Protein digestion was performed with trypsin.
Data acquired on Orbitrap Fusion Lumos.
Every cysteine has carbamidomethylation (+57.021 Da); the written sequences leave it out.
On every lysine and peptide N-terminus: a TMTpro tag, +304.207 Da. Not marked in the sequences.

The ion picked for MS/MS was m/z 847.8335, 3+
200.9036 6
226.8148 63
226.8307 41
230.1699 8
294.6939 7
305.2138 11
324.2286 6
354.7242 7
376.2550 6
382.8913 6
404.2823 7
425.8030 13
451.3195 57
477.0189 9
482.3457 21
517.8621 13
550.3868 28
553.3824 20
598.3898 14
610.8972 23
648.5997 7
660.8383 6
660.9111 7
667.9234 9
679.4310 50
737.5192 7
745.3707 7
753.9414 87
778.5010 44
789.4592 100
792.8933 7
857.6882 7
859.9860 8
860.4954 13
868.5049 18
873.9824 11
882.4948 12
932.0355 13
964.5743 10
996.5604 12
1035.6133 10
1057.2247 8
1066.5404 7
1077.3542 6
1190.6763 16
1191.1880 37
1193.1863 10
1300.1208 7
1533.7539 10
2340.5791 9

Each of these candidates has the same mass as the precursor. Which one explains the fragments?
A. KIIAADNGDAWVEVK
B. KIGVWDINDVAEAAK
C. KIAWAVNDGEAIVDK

KIIAADNGDAWVEVK (A). b and y ions matched in the spectrum: 18 for A, 3 for B and 7 for C.

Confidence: high, 99%
Fragment annotation: 789.46 [b10 2+]; 753.94 [b9 2+]; 451.32 [y1]; 679.43 [y3]; 778.50 [y4]; 550.39 [y2]; 610.90 [b6 2+]; 482.35 [b3 2+]; 553.38 [b5 2+]; 517.86 [b4 2+]; 932.04 [b12 2+]; 425.80 [b2 2+]; 882.49 [b11 2+]; 996.56 [b13 2+]; 305.21 [cleaved tag]; 873.98 [b11-NH3 2+]; 964.57 [y5]; 1035.61 [y6]; 667.92 [b7 2+]; 737.52 [b1]